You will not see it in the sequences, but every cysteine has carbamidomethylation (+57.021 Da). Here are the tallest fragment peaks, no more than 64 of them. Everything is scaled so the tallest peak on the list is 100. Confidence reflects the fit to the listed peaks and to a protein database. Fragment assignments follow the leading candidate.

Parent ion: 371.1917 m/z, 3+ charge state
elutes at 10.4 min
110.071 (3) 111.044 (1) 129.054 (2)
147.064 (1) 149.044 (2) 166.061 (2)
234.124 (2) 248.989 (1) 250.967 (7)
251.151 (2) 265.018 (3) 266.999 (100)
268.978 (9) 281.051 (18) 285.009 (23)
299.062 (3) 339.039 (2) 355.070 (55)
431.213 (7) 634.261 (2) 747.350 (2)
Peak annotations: 431.213 -> y6 2+, 251.151 -> b2, 634.261 -> y4-NH3, 747.350 -> y5-NH3, 110.071 -> imm(H)
Rank 1: IHPLCCRR (tentative, 60%) / anything else (tentative, 40%)
Neutral mass: 1110.553 Da

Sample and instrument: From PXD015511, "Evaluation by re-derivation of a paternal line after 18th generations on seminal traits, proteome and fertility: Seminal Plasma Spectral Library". The sample was sourced from Oryctolagus cuniculus. Sample details: strain: paternal line R; material: seminal plasma; extract: 1D SDS-PAGE gel slices, in-gel trypsin digest. Proteins were proteolysed with trypsin. Instrument of acquisition: TripleTOF 5600.